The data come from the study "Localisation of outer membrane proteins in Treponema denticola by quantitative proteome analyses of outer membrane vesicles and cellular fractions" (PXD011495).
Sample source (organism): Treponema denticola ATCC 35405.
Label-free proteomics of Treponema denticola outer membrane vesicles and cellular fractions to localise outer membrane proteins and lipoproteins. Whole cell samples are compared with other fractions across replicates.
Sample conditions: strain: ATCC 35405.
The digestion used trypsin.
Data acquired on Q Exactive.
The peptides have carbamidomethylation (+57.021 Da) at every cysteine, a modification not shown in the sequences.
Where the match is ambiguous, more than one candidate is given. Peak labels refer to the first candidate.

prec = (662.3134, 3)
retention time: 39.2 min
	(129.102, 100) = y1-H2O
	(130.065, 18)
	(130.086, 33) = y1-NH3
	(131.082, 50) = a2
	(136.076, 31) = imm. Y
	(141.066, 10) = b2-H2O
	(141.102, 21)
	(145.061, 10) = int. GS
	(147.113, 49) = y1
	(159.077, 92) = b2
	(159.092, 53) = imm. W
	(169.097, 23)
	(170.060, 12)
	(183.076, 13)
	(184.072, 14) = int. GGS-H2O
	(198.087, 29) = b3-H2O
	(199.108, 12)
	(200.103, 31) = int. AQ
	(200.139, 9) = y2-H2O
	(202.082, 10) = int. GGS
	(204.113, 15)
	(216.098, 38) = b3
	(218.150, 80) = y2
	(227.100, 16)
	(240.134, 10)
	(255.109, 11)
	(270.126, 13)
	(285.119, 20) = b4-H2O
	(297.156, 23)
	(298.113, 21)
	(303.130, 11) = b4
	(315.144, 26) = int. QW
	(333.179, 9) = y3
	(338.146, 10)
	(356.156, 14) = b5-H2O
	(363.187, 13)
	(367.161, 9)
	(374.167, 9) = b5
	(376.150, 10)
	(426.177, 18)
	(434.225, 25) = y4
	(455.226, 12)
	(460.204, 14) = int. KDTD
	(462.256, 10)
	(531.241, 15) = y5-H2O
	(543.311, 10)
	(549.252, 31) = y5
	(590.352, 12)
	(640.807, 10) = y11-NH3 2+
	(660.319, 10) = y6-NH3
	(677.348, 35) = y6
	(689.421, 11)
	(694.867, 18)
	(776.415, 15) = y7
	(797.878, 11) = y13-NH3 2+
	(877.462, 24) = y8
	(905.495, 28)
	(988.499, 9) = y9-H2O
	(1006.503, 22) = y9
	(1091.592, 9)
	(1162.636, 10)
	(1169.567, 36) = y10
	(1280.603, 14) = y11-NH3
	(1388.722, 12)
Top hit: TGGSAQWQYETVKDTDAK
Match probability: 0.99
Modifications: none
Elemental formula: C85H129N23O32
Mass error: +0.5 ppm
Intensity explained: 72%
Cleavages seen: 14 of 17
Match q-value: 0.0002
Taxon: Treponema denticola
Precursor neutral mass: 1983.918 Da
Order not fixed by the main ion series: T1-G2, Q6-Q8